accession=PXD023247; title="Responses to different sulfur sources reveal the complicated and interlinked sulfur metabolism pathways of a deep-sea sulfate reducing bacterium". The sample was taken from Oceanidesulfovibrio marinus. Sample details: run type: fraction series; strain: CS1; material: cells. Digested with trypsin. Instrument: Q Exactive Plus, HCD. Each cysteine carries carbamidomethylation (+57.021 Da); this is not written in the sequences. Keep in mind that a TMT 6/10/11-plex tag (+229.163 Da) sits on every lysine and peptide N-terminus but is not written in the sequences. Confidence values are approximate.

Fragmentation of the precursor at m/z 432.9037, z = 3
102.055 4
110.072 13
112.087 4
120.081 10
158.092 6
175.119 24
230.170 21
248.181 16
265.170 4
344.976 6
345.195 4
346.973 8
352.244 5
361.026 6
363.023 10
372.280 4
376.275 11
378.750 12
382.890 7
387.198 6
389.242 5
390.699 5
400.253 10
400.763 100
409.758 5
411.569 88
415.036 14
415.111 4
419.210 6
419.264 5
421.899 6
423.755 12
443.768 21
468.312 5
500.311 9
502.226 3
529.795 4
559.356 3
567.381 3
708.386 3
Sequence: RVVFDM(ox)ER
Conf.: highly likely, 90%
Modified residues: oxidation on M6 | Elemental formula: C53[13C]4H94N15[15N]O16S | Share of listed intensity explained: 38% | Cleavages seen: 2 of 7 | Neutral mass: 1295.689 Da
Fragment ions:
imm E 102.055
imm R-NH3 112.087
imm F 120.081
y1-NH3 158.092
y1 175.119
whole tag 230.170
y3-CH4SO 387.198
precursor-CH4SO+++ 411.569
b5++ 423.755
b2-NH3 468.312
y4-CH4SO 502.226
b3-NH3 567.381